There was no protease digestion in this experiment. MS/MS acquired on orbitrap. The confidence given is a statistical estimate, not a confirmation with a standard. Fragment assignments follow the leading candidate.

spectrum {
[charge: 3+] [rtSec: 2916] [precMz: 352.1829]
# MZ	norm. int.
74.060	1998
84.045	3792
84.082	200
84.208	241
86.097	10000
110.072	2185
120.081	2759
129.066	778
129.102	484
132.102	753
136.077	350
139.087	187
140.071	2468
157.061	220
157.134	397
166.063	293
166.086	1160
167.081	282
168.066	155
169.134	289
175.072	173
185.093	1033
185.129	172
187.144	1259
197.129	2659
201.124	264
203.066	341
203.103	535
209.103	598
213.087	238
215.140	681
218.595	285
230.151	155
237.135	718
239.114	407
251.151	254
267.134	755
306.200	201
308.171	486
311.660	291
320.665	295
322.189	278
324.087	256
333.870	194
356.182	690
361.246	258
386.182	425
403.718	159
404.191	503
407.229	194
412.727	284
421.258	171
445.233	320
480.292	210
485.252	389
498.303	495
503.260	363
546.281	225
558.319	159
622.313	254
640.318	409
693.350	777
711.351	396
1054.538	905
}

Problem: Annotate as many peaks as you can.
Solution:
y1	166.086
y2	267.134
y3	404.191
y4	503.260
y5	640.318
y5++	320.665
y6	711.351
y6++	356.182
y7++	412.727
b8++	445.233
y3-H2O	386.182
y4-H2O	485.252
y5-H2O	622.313
y5-H2O++	311.660
y6-H2O	693.350
y7-H2O++	403.718
b2-H2O	213.087
a2	203.103
parent	1054.538
int LA-CO	157.134
int LA	185.129
int TL-CO	187.144
int TL-H2O	197.129
int AH	209.103
int TL	215.140
int HV	237.135
int HT	239.114
int AHV	308.171
int LAH	322.189
int LAHV	421.258
imm. T	74.060
imm. E-H2O	84.045
imm. L/I	86.097
imm. H	110.072
imm. F	120.081

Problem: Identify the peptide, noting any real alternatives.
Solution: ETLAHVHTF
Probability correct: 99%

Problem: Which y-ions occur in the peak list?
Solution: y1, y2, y3, y4, y5, y6 and y7.